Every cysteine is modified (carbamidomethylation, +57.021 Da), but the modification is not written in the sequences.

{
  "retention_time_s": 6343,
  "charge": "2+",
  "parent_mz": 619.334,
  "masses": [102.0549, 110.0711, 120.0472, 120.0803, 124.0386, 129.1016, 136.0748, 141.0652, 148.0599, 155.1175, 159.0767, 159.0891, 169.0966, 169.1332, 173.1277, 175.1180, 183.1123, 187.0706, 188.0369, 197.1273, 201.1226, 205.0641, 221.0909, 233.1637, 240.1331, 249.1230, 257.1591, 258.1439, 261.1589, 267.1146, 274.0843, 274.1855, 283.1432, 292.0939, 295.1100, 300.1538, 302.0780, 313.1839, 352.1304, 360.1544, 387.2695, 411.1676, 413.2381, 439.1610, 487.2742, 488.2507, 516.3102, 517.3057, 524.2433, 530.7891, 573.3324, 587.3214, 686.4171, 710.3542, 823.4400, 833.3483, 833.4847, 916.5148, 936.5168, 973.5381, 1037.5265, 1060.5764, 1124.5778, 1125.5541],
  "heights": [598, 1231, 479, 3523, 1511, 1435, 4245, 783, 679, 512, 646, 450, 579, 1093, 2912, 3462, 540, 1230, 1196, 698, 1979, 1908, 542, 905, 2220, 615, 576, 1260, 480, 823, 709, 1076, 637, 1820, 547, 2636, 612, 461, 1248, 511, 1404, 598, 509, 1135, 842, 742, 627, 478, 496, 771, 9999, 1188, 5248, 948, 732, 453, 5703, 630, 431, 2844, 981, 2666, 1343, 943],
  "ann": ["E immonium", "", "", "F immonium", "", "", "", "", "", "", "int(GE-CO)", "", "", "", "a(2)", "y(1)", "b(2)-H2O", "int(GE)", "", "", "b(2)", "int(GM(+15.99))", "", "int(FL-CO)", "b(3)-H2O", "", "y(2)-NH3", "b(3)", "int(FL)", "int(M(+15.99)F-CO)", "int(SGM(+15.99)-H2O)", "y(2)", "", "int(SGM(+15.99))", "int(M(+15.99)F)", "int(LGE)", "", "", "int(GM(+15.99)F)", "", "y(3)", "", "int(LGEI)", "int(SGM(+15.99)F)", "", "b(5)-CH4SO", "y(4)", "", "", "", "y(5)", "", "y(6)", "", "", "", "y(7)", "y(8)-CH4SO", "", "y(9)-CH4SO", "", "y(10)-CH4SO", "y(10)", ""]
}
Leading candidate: ISGM(+15.99)FLGEIVR
Estimated probability: 99%
Modified residues: oxidation on M4
Backbone bonds with an ion: 10 of 10
Protein: Phosphotransferase (DASC09_012070, A0AAV5QGH3)
Measured neutral mass: 1236.653 Da
Residues whose order the peaks leave open: none

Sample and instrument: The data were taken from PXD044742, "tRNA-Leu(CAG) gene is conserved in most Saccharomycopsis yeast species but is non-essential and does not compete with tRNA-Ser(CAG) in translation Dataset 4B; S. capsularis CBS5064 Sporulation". The sample was obtained from Saccharomycopsis capsularis. The peptides result from digestion with trypsin. Mass spectrometer Q Exactive, fragmentation HCD.